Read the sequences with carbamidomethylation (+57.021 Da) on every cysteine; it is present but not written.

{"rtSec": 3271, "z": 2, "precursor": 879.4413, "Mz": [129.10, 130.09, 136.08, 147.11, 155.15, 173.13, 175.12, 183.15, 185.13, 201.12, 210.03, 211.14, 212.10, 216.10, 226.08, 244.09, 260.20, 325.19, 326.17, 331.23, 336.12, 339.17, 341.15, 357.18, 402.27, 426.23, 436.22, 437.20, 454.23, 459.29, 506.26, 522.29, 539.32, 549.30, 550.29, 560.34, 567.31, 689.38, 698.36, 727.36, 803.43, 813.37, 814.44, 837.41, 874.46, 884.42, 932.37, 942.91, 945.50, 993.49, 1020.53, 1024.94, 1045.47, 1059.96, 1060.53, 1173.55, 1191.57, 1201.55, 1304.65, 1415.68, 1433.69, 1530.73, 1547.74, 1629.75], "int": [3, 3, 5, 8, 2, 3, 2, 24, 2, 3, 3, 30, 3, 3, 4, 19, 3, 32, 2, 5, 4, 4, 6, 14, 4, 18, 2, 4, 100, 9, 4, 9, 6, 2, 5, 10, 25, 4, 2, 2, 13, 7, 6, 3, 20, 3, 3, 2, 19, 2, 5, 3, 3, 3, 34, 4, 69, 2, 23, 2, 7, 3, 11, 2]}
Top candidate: [+26.0157]-LANEIMDAANETGAAIK (60%); other (40%)
Measured neutral mass: 1756.868 Da
Peak identities: 147.11 y1, 260.20 y2, 331.23 y3, 402.27 y4, 459.29 y5, 560.34 y6, 689.38 y7, 803.43 y8, 874.46 y9, 945.50 y10, 1060.53 y11, 1191.57 y12, 1304.65 y13, 1433.69 y14, 1547.74 y15, 211.14 b2, 325.19 b3, 454.23 b4, 567.31 b5, 698.36 b6, 884.42 b8, 129.10 y1-H2O, 130.09 y1-NH3, 1173.55 y12-H2O, 1415.68 y14-H2O, 436.22 b4-H2O, 437.20 b4-NH3, 549.30 b5-H2O, 550.29 b5-NH3, 183.15 a2, 426.23 a4, 539.32 a5, 185.13 int AI, 216.10 int NE-CO, 226.08 int NE-H2O, 244.09 int NE, 339.17 int NEI-H2O, 357.18 int NEI

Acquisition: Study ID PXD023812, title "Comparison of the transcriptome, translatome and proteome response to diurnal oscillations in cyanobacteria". The biological source of the sample is Synechocystis sp. PCC 6803 substr. GT-I. Sample conditions: strain: PCC 6803 substrain GT-I; material: cells; medium: BG-11; setting: turbidostat photobioreactor, artificial day-night light regime, 7% CO2. The digest was prepared with trypsin. Mass spectrometer: Q Exactive HF. Fragmentation method: HCD.